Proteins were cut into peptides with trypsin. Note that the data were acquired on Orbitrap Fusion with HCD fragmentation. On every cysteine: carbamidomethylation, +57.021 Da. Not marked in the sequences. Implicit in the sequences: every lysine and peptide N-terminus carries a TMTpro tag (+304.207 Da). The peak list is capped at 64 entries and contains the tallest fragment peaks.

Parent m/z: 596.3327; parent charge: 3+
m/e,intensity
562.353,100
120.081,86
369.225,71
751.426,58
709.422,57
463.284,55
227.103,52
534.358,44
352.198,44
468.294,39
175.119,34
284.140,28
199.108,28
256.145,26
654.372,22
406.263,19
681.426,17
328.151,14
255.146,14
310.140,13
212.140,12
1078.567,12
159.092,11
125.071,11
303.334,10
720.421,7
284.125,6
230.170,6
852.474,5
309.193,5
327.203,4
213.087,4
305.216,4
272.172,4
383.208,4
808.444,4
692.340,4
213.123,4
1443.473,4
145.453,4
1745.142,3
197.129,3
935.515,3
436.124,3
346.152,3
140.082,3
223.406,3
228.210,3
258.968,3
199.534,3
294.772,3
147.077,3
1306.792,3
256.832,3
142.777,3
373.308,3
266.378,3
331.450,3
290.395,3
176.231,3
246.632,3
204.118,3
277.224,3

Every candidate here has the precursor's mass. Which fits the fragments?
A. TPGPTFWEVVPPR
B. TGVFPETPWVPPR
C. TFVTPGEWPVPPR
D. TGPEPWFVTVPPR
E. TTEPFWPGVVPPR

B (TGVFPETPWVPPR).

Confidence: 99%
Peak identities:
120.081  imm F
159.092  imm W
175.119  y1
197.129  internal VP
199.108  internal TP
227.103  internal PE
255.146  y2-17
256.145  internal PW-28
272.172  y2
284.140  internal PW
305.216  intact tag
310.140  internal PET-18
328.151  internal PET
352.198  y3-17
369.225  y3
383.208  internal PWV
406.263  b1
463.284  b2
468.294  y4
534.358  a3
562.353  b3
654.372  y5
681.426  a4
709.422  b4
751.426  y6
852.474  y7
935.515  b6
1078.567  y9